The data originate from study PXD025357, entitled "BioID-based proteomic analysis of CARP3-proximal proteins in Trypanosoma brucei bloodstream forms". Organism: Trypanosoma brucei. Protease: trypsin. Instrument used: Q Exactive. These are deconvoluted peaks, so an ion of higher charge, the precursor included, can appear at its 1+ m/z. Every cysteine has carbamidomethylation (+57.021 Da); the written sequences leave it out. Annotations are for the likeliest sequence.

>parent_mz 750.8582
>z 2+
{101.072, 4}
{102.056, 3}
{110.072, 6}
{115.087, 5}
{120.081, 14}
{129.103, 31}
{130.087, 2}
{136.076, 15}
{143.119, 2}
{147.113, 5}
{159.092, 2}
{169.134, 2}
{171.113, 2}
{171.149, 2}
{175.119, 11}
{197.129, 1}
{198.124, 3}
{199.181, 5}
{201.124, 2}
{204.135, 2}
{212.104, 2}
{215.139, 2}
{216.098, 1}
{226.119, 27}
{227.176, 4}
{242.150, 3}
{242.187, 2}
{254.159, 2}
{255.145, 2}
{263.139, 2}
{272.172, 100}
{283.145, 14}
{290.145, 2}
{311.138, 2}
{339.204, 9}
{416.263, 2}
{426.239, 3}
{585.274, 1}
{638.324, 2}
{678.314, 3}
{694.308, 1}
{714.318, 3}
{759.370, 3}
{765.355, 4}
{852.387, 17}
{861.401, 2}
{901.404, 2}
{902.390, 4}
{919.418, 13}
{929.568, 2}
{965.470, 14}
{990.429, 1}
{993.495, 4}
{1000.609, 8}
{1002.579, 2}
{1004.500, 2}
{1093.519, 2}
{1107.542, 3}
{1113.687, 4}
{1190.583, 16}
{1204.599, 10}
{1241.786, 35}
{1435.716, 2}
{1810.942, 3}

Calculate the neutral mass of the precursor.
From (m/z − 1.00728) × 2 we get 1499.702 Da.

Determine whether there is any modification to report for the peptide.
Nope.

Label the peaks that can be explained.
y1 175.119, y2 272.172, y7 765.355, y8 852.387, y9 965.470, y11 1190.583, b2 311.138, y2-NH3 255.145, a2 283.145, int. PQ-CO 198.124, int. IS 201.124, int. PQ 226.119, int. QI 242.150, int. PQI 339.204, int. PQIS 426.239, imm. Q 101.072, imm. F 120.081, imm. Y 136.076

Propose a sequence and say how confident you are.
{"YFPQISSGFSDPR": "confident"}

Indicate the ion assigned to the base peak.
Peak m/z 272.172 -> y2: the last 2 residues (PR), charge 1+.

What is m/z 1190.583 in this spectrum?
m/z 1190.583 is assigned as y11, that is, the last 11 residues (PQISSGFSDPR), charge 1+.

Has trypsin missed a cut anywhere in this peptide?
None present.